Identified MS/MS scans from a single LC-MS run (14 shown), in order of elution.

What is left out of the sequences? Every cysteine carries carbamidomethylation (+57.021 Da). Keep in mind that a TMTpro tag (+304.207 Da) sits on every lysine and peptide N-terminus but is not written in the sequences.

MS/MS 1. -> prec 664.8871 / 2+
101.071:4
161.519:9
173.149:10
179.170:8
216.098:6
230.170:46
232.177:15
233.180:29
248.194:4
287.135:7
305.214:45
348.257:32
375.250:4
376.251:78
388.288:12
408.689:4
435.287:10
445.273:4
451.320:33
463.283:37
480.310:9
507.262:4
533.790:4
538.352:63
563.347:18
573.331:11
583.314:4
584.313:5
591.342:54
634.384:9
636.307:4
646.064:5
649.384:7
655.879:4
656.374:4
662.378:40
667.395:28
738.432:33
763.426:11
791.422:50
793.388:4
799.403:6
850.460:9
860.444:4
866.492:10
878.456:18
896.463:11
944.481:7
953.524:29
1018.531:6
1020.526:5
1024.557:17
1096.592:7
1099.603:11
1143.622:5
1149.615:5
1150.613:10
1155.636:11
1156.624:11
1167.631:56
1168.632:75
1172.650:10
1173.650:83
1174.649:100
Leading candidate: ASQAESK, 0.99
Elemental formula: C44[13C]14H99N11[15N]4O19
Intensity explained: 52%
Stretches of unproven order: none
What each peak is: 101.071 [immonium Q], 216.098 [int SQ], 287.135 [int SQA], 305.214 [whole tag], 348.257 [a1], 376.251 [b1], 435.287 [a2], 445.273 [b2-H2O], 451.320 [y1], 463.283 [b2], 538.352 [y2], 563.347 [a3], 573.331 [b3-H2O], 591.342 [b3], 634.384 [a4], 649.384 [y3-H2O], 655.879 [parent-H2O²⁺], 656.374 [parent-NH3²⁺], 662.378 [b4], 667.395 [y3], 738.432 [y4], 763.426 [a5], 791.422 [b5], 850.460 [a6], 860.444 [b6-H2O], 866.492 [y5], 878.456 [b6], 953.524 [y6]

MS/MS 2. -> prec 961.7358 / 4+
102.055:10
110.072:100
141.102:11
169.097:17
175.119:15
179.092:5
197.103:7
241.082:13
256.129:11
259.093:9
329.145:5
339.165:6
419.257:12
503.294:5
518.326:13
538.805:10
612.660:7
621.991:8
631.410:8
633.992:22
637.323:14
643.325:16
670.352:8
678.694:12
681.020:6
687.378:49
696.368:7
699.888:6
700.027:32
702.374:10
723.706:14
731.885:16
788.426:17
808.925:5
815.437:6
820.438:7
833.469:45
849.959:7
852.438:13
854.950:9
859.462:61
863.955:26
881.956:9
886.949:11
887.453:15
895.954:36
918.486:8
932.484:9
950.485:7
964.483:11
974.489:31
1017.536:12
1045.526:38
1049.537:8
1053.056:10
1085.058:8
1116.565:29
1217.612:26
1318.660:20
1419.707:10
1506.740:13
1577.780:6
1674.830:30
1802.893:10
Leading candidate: NVLSDSRPAM(+15.99)APGSSHLGAPASTTTAADATPSGSLAR selected as M+1, 0.99
Elemental formula: C153[13C]7H265N47[15N]2O58S
Intensity explained: 77%
Stretches of unproven order: S4-D5, S6-R7, P8-M10, P12-G13, P31-S32, G33-A36
What each peak is: 110.072 [immonium H], 141.102 [int PA-CO], 169.097 [int PA], 175.119 [y1], 256.129 [int PAS], 329.145 [int PGSS], 419.257 [b1], 503.294 [y5], 518.326 [b2], 538.805 [b7²⁺], 631.410 [b3], 643.325 [b16³⁺], 670.352 [y7-NH3], 681.020 [b17³⁺], 687.378 [y7], 696.368 [b10²⁺], 700.027 [b18³⁺], 723.706 [b19³⁺], 731.885 [b11²⁺], 788.426 [y8], 808.925 [b13²⁺], 833.469 [b5], 852.438 [b14²⁺], 859.462 [y9], 886.949 [b15-H2O²⁺], 887.453 [b15-H2O²⁺ 13C], 895.954 [b15²⁺], 964.483 [b16²⁺], 974.489 [y10], 1045.526 [y11], 1049.537 [b18²⁺], 1085.058 [b19²⁺], 1116.565 [y12], 1217.612 [y13], 1318.660 [y14], 1419.707 [y15], 1506.740 [y16], 1577.780 [y17], 1674.830 [y18], 1802.893 [y20]

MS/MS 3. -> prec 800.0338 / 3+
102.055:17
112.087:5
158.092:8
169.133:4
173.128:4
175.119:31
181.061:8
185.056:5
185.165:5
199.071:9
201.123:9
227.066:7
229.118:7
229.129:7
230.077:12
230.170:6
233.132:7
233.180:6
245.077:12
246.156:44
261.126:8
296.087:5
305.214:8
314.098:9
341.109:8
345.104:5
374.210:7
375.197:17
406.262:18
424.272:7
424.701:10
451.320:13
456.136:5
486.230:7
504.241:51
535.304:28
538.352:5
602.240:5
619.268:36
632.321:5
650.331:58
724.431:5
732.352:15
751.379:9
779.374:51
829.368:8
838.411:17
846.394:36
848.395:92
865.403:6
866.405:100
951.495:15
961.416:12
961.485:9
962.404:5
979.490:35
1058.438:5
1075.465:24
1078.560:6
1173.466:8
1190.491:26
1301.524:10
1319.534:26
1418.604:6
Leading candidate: TEDESLVEN(+0.98)NDNIDEEAR selected as M+1, 0.90
Elemental formula: C90[13C]7H154N24[15N]2O44
Intensity explained: 86%
Stretches of unproven order: none
What each peak is: 102.055 [immonium E], 112.087 [immonium R-NH3], 158.092 [y1-NH3], 173.128 [int SL-CO], 175.119 [y1], 201.123 [int SL], 227.066 [int ED-H2O], 229.118 [int VE], 229.129 [y2-NH3], 230.077 [int N(+0.98)N], 245.077 [int ED], 246.156 [y2], 305.214 [whole tag], 345.104 [int N(+0.98)ND], 375.197 [y3], 406.262 [b1], 486.230 [y4-H2O], 504.241 [y4], 535.304 [b2], 602.240 [y5-NH3], 619.268 [y5], 632.321 [b3-H2O], 650.331 [b3], 732.352 [y6], 751.379 [a4], 779.374 [b4], 829.368 [y7-NH3], 838.411 [a5], 846.394 [y7], 848.395 [b5-H2O], 866.405 [b5], 951.495 [a6], 961.416 [y8], 961.485 [b6-H2O], 979.490 [b6], 1058.438 [y9-NH3], 1075.465 [y9], 1078.560 [b7], 1173.466 [y10-NH3], 1190.491 [y10], 1301.524 [y11-H2O], 1319.534 [y11], 1418.604 [y12]

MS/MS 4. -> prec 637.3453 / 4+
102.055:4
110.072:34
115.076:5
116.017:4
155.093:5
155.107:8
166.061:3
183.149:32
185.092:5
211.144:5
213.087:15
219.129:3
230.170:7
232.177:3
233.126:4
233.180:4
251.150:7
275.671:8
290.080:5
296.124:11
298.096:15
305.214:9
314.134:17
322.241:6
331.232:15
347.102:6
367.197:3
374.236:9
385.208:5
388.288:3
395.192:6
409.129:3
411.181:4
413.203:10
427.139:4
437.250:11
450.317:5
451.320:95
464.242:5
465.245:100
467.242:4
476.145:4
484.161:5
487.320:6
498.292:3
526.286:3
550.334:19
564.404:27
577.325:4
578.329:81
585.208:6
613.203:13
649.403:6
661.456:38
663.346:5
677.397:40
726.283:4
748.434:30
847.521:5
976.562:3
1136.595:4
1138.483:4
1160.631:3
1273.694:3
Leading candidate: CIVAPDTVIHCEGEPIK, 0.99
Elemental formula: C99[13C]14H186N24[15N]4O33S2
Intensity explained: 82%
Stretches of unproven order: P5-V8, I9-H10, G13-E14
What each peak is: 102.055 [immonium E], 110.072 [immonium H], 183.149 [int PI-CO], 185.092 [int PD-CO], 211.144 [int PI], 213.087 [int PD], 251.150 [int IH], 290.080 [int CE], 296.124 [int PDT-H2O], 298.096 [int HC], 305.214 [whole tag], 314.134 [int PDT], 331.232 [y3²⁺], 347.102 [int CEG], 409.129 [int HCE-H2O], 411.181 [int IHC], 413.203 [int PDTV], 427.139 [int HCE], 437.250 [a1], 451.320 [y1], 465.245 [b1], 476.145 [int CEGE], 484.161 [int HCEG], 526.286 [int PDTVI], 550.334 [a2], 564.404 [y2], 578.329 [b2], 649.403 [a3], 661.456 [y3], 663.346 [int PDTVIH], 677.397 [b3], 748.434 [b4], 847.521 [y5], 976.562 [y6], 1136.595 [y7], 1160.631 [b8]

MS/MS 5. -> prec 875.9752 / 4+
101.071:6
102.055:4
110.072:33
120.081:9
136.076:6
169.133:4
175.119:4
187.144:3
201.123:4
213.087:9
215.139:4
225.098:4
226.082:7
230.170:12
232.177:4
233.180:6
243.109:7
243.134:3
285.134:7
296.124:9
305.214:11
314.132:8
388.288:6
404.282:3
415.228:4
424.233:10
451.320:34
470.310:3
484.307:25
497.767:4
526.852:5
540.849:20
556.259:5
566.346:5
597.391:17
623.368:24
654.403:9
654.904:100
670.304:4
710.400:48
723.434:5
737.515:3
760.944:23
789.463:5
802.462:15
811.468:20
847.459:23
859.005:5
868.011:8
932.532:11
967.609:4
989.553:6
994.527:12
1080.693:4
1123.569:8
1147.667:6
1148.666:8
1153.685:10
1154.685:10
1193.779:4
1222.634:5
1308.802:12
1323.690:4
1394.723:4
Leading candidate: KTEILDPDTLENQATVEFHSGDK selected as M+1, 0.99
Elemental formula: C135[13C]21H250N32[15N]6O51
Intensity explained: 84%
Stretches of unproven order: T2-E3, P7-D8
What each peak is: 101.071 [immonium Q], 102.055 [immonium E], 110.072 [immonium H], 120.081 [immonium F], 187.144 [int TL-CO], 201.123 [int TV], 213.087 [int DP], 215.139 [int TL], 225.098 [int HS], 243.109 [int NQ], 243.134 [int EI], 285.134 [int FH], 296.124 [int PDT-H2O], 305.214 [whole tag], 314.132 [int PDT], 415.228 [y5-H2O²⁺], 424.233 [y5²⁺], 451.320 [y1], 484.307 [b3²⁺], 497.767 [y6²⁺], 540.849 [b4²⁺], 556.259 [int PDTLE], 566.346 [y2], 597.391 [b5²⁺], 623.368 [y3], 654.904 [b6²⁺], 670.304 [int PDTLEN], 710.400 [y4], 737.515 [b1], 760.944 [b8²⁺], 802.462 [b9-H2O²⁺], 811.468 [b9²⁺], 847.459 [y5], 859.005 [b10-H2O²⁺], 868.011 [b10²⁺], 932.532 [b11²⁺], 967.609 [b3], 989.553 [b12²⁺], 994.527 [y6], 1080.693 [b4], 1123.569 [y7], 1193.779 [b5], 1222.634 [y8], 1308.802 [b6], 1323.690 [y9], 1394.723 [y10]

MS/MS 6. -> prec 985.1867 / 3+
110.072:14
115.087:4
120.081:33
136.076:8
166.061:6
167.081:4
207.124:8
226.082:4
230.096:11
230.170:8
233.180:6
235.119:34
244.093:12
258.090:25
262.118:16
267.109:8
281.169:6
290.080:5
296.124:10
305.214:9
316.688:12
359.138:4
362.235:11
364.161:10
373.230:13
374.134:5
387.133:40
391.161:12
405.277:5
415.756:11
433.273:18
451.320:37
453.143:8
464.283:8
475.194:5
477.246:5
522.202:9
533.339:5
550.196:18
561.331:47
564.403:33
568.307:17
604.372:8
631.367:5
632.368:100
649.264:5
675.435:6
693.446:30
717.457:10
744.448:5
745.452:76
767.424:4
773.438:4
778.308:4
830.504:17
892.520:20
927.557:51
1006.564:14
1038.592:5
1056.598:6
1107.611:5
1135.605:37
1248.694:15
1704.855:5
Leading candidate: GAQAIFNELPCEYVEPHELK selected as M+1, 0.99
Elemental formula: C121[13C]14H208N28[15N]4O39S
Intensity explained: 87%
Stretches of unproven order: P10-V14
What each peak is: 110.072 [immonium H], 120.081 [immonium F], 136.076 [immonium Y], 207.124 [int PH-CO], 226.082 [int NE-H2O], 230.096 [int PC-CO], 235.119 [int PH], 244.093 [int NE], 258.090 [int PC], 262.118 [int FN], 267.109 [int HE], 290.080 [int CE], 305.214 [whole tag], 362.235 [b1], 364.161 [int EPH], 387.133 [int PCE], 391.161 [int FNE], 405.277 [a2], 415.756 [y4²⁺], 433.273 [b2], 451.320 [y1], 453.143 [int CEY], 464.283 [y5²⁺], 477.246 [int PHEL], 533.339 [a3], 550.196 [int PCEY], 561.331 [b3], 564.403 [y2], 604.372 [a4], 632.368 [b4], 649.264 [int PCEYV], 675.435 [y3-H2O], 693.446 [y3], 717.457 [a5], 745.452 [b5], 778.308 [int PCEYVE], 830.504 [y4], 892.520 [b6], 927.557 [y5], 1006.564 [b7], 1038.592 [y6-H2O], 1056.598 [y6], 1107.611 [a8], 1135.605 [b8], 1248.694 [b9], 1704.855 [y11]

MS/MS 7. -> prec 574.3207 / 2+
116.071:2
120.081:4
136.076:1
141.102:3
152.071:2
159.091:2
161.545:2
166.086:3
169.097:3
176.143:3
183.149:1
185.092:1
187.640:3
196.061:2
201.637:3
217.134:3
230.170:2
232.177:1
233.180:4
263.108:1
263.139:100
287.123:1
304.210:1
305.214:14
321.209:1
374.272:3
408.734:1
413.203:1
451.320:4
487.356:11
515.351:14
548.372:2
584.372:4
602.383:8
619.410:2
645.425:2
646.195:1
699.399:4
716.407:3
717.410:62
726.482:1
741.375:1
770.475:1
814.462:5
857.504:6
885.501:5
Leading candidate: PLSDPAPF, 0.99
Elemental formula: C48[13C]7H83N9[15N]2O15
Intensity explained: 82%
Stretches of unproven order: P1-L2
What each peak is: 120.081 [immonium F], 141.102 [int PA-CO], 166.086 [y1], 169.097 [int PA], 263.139 [y2], 305.214 [whole tag], 374.272 [a1], 413.203 [int LSDP], 487.356 [a2], 515.351 [b2], 584.372 [b3-H2O], 602.383 [b3], 699.399 [b4-H2O], 717.410 [b4], 814.462 [b5], 857.504 [a6], 885.501 [b6]

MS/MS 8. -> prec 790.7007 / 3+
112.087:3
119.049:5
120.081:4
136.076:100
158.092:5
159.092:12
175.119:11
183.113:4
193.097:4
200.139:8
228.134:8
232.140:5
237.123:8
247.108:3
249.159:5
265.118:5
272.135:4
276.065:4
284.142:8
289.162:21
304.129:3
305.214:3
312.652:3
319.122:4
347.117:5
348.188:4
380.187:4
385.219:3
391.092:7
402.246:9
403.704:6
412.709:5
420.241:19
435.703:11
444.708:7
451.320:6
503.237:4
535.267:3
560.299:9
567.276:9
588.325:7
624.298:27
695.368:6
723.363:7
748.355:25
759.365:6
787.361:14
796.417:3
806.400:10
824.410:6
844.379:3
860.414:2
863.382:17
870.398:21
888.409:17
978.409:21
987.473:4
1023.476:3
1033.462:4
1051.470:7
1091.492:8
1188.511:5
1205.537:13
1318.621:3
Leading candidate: DM(+15.99)GYTYLNIDDCWIGGR selected as M+1, 0.99
Elemental formula: C97[13C]7H154N24[15N]2O33S2
Intensity explained: 82%
Stretches of unproven order: none
What each peak is: 112.087 [immonium R-NH3], 136.076 [immonium Y], 158.092 [y1-NH3], 159.092 [immonium W], 175.119 [y1], 200.139 [int LN-CO], 228.134 [int LN], 232.140 [y2], 237.123 [int YT-CO], 247.108 [int YT-H2O], 265.118 [int YT], 272.135 [y3-NH3], 276.065 [int DC], 289.162 [y3], 305.214 [whole tag], 319.122 [int CW-CO], 347.117 [int CW], 385.219 [y4-NH3], 391.092 [int DDC], 402.246 [y4], 420.241 [b1], 560.299 [b3-CH4SO], 567.276 [b2], 588.325 [y5], 624.298 [b3], 723.363 [b4-CH4SO], 748.355 [y6], 759.365 [a4], 787.361 [b4], 824.410 [b5-CH4SO], 860.414 [a5], 863.382 [y7], 870.398 [b5-H2O], 888.409 [b5], 978.409 [y8], 987.473 [b6-CH4SO], 1023.476 [a6], 1033.462 [b6-H2O], 1051.470 [b6], 1091.492 [y9], 1188.511 [y10-NH3], 1205.537 [y10], 1318.621 [y11]

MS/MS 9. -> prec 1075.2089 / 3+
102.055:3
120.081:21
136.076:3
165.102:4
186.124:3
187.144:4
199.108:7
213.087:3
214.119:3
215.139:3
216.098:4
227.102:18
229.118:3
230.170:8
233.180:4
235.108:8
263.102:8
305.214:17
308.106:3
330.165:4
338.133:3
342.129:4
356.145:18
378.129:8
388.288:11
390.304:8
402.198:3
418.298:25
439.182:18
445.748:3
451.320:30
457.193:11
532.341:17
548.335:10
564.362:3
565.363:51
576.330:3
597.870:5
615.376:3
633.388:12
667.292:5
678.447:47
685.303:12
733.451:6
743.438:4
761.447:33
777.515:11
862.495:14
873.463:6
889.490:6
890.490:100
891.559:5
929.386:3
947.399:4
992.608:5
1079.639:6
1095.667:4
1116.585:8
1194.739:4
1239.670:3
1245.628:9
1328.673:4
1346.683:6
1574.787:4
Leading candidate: INTQEPEETLDFDFCSTNVINK selected as M+1, 0.99
Elemental formula: C128[13C]14H222N30[15N]4O48S
Intensity explained: 86%
Stretches of unproven order: P6-E7, L10-D11, F12-F14
What each peak is: 102.055 [immonium E], 120.081 [immonium F], 186.124 [int NV-CO], 187.144 [int TL-CO], 199.108 [int EP-CO], 214.119 [int NV], 215.139 [int TL], 216.098 [int NT], 227.102 [int EP], 229.118 [int LD], 235.108 [int DF-CO], 263.102 [int DF], 305.214 [whole tag], 308.106 [int FC], 330.165 [int TLD], 338.133 [int EPE-H2O], 356.145 [int EPE], 378.129 [int DFD], 390.304 [a1], 402.198 [int STNV], 418.298 [b1], 451.320 [y1], 457.193 [int PEET], 532.341 [b2], 548.335 [y2-NH3], 565.363 [y2], 615.376 [b3-H2O], 633.388 [b3], 678.447 [y3], 685.303 [int PEETLD], 733.451 [a4], 743.438 [b4-H2O], 761.447 [b4], 777.515 [y4], 862.495 [a5], 873.463 [b5-NH3], 890.490 [b5], 891.559 [y5], 992.608 [y6], 1079.639 [y7], 1116.585 [b7], 1239.670 [y8], 1245.628 [b8], 1328.673 [b9-H2O], 1346.683 [b9], 1574.787 [b11]

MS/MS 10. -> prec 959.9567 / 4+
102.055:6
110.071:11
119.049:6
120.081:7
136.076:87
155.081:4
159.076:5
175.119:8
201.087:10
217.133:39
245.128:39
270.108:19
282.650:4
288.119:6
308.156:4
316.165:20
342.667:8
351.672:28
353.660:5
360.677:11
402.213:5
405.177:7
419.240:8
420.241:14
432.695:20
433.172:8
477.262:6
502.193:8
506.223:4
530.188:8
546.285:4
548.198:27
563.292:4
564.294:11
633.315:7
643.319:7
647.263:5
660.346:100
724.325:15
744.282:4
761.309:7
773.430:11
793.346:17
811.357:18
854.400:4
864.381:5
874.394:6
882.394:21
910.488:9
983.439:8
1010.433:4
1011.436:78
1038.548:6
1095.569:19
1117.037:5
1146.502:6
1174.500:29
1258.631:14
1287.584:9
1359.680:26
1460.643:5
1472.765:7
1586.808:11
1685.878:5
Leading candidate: DGSCSAEYIPFAPGDYDVNITYGGAHIPGSPFR selected as M+2, 0.99
Elemental formula: C166[13C]7H249N41[15N]2O54S
Intensity explained: 80%
Stretches of unproven order: P10-A12, P13-D17, G24-A25, G29-S30, P31-F32
What each peak is: 102.055 [immonium E], 110.071 [immonium H], 120.081 [immonium F], 136.076 [immonium Y], 155.081 [int PG], 159.076 [int SA], 175.119 [y1], 201.087 [int AE], 245.128 [y4-NH3²⁺], 270.108 [int PGD], 288.119 [int SAE], 316.165 [int PFA], 402.213 [y3-NH3], 419.240 [y3], 420.241 [b1], 433.172 [int PGDY], 477.262 [b2], 546.285 [b3-H2O], 548.198 [int PGDYD], 563.292 [y5], 564.294 [b3], 643.319 [y6-NH3], 647.263 [int PGDYDV], 660.346 [y6], 724.325 [b4], 773.430 [y7], 793.346 [b5-H2O], 811.357 [b5], 854.400 [a6], 864.381 [b6-H2O], 882.394 [b6], 910.488 [y8], 983.439 [a7], 1011.436 [b7], 1038.548 [y10], 1095.569 [y11], 1117.037 [y21²⁺], 1146.502 [a8], 1174.500 [b8], 1258.631 [y12], 1287.584 [b9], 1359.680 [y13], 1472.765 [y14], 1586.808 [y15], 1685.878 [y16]

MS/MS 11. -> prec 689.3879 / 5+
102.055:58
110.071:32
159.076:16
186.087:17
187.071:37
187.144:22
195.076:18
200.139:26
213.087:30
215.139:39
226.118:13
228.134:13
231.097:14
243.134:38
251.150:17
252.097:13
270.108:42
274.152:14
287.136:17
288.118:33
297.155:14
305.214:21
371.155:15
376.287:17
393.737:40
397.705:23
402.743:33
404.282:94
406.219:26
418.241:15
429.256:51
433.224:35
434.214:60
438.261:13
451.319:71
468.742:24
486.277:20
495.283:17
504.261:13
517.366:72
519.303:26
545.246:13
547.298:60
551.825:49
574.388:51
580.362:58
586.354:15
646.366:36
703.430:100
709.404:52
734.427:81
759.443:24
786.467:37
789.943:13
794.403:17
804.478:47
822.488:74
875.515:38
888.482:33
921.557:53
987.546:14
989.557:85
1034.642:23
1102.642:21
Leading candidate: VLGETANILETGETLEPAGAHLVLEEK selected as M+1, 0.99
Elemental formula: C140[13C]14H255N33[15N]4O50
Intensity explained: 75%
Stretches of unproven order: L9-E16, P17-A20
What each peak is: 102.055 [immonium E], 110.071 [immonium H], 159.076 [int TG], 186.087 [int AN], 187.071 [int GE], 187.144 [int TL-CO], 200.139 [int NI-CO], 213.087 [int ET-H2O], 215.139 [int TL], 226.118 [int PAG], 228.134 [int NI], 231.097 [int ET], 243.134 [int LE], 251.150 [int HL], 270.108 [int GET-H2O], 287.136 [int TAN], 288.118 [int GET], 297.155 [int PAGA], 305.214 [whole tag], 376.287 [a1], 402.743 [y4-H2O²⁺], 404.282 [b1], 434.214 [int PAGAH], 451.319 [y1], 517.366 [b2], 547.298 [int PAGAHL], 574.388 [b3], 580.362 [y2], 586.354 [y7²⁺], 703.430 [b4], 709.404 [y3], 734.427 [y11²⁺], 786.467 [b5-H2O], 789.943 [y12-H2O²⁺], 804.478 [b5], 822.488 [y4], 875.515 [b6], 921.557 [y5], 989.557 [b7], 1034.642 [y6], 1102.642 [b8]

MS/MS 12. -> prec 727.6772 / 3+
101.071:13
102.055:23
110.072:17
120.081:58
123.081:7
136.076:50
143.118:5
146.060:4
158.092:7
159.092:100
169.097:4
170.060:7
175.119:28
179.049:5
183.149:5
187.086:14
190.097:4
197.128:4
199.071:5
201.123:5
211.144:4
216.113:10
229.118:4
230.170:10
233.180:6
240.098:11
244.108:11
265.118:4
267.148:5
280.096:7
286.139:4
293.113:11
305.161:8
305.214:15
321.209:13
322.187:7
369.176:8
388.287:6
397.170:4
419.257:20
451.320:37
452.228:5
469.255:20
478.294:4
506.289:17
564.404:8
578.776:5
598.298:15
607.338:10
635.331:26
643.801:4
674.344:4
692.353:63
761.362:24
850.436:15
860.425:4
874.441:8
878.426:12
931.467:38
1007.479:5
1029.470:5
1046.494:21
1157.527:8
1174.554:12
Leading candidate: NSEGWEQN(+0.98)GLYEFFR, 0.99
Elemental formula: C93[13C]7H138N22[15N]2O31
Intensity explained: 77%
Stretches of unproven order: none
What each peak is: 101.071 [immonium Q], 102.055 [immonium E], 120.081 [immonium F], 136.076 [immonium Y], 158.092 [y1-NH3], 159.092 [immonium W], 175.119 [y1], 216.113 [int GW-CO], 244.108 [int GW], 265.118 [int YE-CO], 286.139 [int N(+0.98)GL], 293.113 [int YE], 305.161 [y2-NH3], 305.214 [whole tag], 322.187 [y2], 419.257 [b1], 452.228 [y3-NH3], 469.255 [y3], 478.294 [a2], 506.289 [b2], 578.776 [y9-H2O²⁺], 598.298 [y4], 607.338 [a3], 635.331 [b3], 674.344 [b4-H2O], 692.353 [b4], 761.362 [y5], 850.436 [a5], 860.425 [b5-H2O], 874.441 [y6], 878.426 [b5], 931.467 [y7], 1007.479 [b6], 1029.470 [y8-NH3], 1046.494 [y8], 1157.527 [y9-NH3], 1174.554 [y9]

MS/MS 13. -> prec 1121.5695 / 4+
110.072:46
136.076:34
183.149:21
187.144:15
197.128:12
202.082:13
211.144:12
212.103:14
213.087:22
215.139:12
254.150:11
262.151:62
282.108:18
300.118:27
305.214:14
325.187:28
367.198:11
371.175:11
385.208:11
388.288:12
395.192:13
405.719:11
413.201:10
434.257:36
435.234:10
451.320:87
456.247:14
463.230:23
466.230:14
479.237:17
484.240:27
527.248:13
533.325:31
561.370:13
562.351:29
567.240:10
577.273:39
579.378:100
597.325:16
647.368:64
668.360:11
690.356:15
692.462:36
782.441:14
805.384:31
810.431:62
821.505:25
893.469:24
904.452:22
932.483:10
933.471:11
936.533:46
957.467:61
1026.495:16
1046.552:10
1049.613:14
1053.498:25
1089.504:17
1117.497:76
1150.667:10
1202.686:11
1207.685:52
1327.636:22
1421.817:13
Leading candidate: EVNYM(+15.99)CPLNSDGYPDSLALANNSTLTIGTIDEIQK selected as M+2, 0.85
Elemental formula: C181[13C]14H312N44[15N]4O67S2
Intensity explained: 72%
Stretches of unproven order: P7-L8, N9-L25, T26-I27
What each peak is: 136.076 [immonium Y], 183.149 [int PL-CO], 187.144 [int TL-CO], 197.128 [int TL-H2O], 202.082 [int NS], 211.144 [int PL], 213.087 [int PD], 215.139 [int TL], 282.108 [int PDS-H2O], 300.118 [int PDS], 305.214 [whole tag], 325.187 [int PLN], 371.175 [int CPL], 413.201 [int PDSL], 434.257 [b1], 451.320 [y1], 484.240 [int PDSLA], 527.248 [int PLNSD], 533.325 [b2], 561.370 [y2-H2O], 562.351 [y2-NH3], 579.378 [y2], 597.325 [int PDSLAL], 647.368 [b3], 692.462 [y3], 782.441 [a4], 810.431 [b4], 821.505 [y4], 893.469 [b5-CH4SO], 936.533 [y5], 957.467 [b5], 1049.613 [y6], 1053.498 [b6-CH4SO], 1089.504 [a6], 1117.497 [b6], 1150.667 [y7], 1207.685 [y8], 1327.636 [b8], 1421.817 [y10]

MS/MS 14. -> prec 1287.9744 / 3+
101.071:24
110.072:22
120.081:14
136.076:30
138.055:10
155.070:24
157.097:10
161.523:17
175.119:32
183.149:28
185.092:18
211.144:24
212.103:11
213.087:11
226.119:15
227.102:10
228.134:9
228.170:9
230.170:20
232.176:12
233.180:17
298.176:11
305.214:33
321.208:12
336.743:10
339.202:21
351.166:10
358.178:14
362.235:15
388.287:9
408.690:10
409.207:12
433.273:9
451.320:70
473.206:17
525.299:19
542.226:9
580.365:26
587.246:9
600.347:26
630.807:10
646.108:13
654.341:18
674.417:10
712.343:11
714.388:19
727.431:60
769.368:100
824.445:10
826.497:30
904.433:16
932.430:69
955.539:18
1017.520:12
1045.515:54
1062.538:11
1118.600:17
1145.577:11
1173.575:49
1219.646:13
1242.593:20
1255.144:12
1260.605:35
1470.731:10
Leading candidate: GYEDYLQSPLQPLM(+15.99)DNLESQTYEVFEK selected as M+1, 0.98
Elemental formula: C161[13C]14H264N34[15N]4O57S
Intensity explained: 70%
Stretches of unproven order: P9-L10, Q11-Q20
What each peak is: 101.071 [immonium Q], 120.081 [immonium F], 136.076 [immonium Y], 157.097 [int SP-CO], 183.149 [int PL-CO], 185.092 [int SP], 211.144 [int PL], 226.119 [int QP], 228.134 [int NL], 298.176 [int SPL], 305.214 [whole tag], 339.202 [int PLQ], 358.178 [int PLM(+15.99)], 362.235 [b1], 451.320 [y1], 473.206 [int PLM(+15.99)D], 525.299 [b2], 580.365 [y2], 587.246 [int PLM(+15.99)DN], 654.341 [b3], 727.431 [y3], 769.368 [b4], 826.497 [y4], 904.433 [a5], 932.430 [b5], 955.539 [y5], 1017.520 [a6], 1045.515 [b6], 1118.600 [y6], 1145.577 [a7], 1173.575 [b7], 1219.646 [y7], 1242.593 [b8-H2O], 1260.605 [b8], 1470.731 [b10]

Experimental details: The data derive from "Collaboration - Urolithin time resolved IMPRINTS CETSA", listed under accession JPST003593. The sample analysed here came from Homo sapiens. The sample: strain: HEK293; material: cells; fraction: 8. Proteolysis: trypsin. Mass spectrometer: Q Exactive. Fragmentation method: HCD.